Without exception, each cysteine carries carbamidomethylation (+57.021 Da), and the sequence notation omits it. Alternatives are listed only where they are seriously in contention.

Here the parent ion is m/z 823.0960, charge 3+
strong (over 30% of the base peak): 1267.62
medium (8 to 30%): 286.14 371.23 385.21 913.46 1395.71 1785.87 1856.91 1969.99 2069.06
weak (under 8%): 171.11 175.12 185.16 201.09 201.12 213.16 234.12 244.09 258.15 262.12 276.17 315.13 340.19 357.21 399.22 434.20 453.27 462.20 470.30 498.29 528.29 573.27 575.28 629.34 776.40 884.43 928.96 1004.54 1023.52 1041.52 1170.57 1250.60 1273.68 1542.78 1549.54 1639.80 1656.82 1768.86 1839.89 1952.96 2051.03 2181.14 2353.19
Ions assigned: 1267.62 (y11), 1969.99 (y17), 286.14 (b3), 1856.91 (y16), 1395.71 (y12), 2069.06 (y18), 371.23 (a4), 385.21 (int GDIV), 1785.87 (y15), 913.46 (y8), 776.40 (y7), 1656.82 (y14), 1041.52 (y9), 629.34 (y6), 399.22 (b4), 1542.78 (y13), 1952.96 (y17-NH3), 498.29 (b5), 1250.60 (y11-NH3), 315.13 (int AEN), 213.16 (int IV), 470.30 (a5), 2051.03 (b18-NH3), 185.16 (int IV-CO), 462.20 (int AENF), 1839.89 (y16-NH3), 434.20 (int FTQG), 1170.57 (y10), 276.17 (int FK), 928.96 (y16 2+), 234.12 (int NF-CO), 1639.80 (y14-NH3), 244.09 (int EN), 1768.86 (y15-NH3), 175.12 (y1), 884.43 (y15-H2O 2+), 258.15 (a3), 201.09 (int AE), 262.12 (int NF), 1023.52 (y9-H2O), 171.11 (b2), 528.29 (y5)
Proposed peptide: IGDIVIAENFKPEQHFTQGPAR, secure
Calculated monoisotopic mass: 2466.2656 Da
Precursor mass error: +0.2 ppm
Matched intensity: 94%
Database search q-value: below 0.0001
Source protein: DNA topoisomerase 1 (topA, A0AAE6ISX4)
Measured neutral mass: 2466.266 Da

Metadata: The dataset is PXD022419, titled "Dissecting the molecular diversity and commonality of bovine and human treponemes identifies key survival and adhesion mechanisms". Conditions of this sample: organism: Treponema phagedenis; material: cell pellet. The proteins had been digested by trypsin. Instrument used: Q Exactive.